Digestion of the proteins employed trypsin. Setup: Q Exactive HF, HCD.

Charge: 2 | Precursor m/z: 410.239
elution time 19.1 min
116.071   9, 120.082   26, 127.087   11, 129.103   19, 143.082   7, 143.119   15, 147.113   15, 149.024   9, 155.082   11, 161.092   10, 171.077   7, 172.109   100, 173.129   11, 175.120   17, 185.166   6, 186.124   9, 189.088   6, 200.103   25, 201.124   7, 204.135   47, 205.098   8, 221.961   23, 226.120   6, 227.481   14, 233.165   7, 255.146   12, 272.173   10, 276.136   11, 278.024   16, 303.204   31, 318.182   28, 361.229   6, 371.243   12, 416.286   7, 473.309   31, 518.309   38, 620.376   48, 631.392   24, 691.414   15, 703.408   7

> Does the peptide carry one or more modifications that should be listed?
Yes. To report: carbamidomethylation on the N-terminus.

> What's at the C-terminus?
Lysine, symbol K.

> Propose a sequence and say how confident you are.
[Carbamidomethyl]-AAFGLVGK (probable, 85%)

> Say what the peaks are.
ion	m/z
a2	172.109
y6	620.376
y2	204.135
y3	303.204
y5	473.309
int. FGL	318.182
immonium F	120.082
b2	200.103
y1-18	129.103
y1	147.113
y7	691.414
int. AFG	276.136
y2-18	186.124
int. FG	205.098
y4	416.286

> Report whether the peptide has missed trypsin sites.
It has none.

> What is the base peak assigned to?
The signal at m/z 172.109 corresponds to a2, namely the first 2 residues (AA), charge 1+, minus CO.

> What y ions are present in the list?
y1, y2, y3, y4, y5, y6 and y7.

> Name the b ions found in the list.
b2.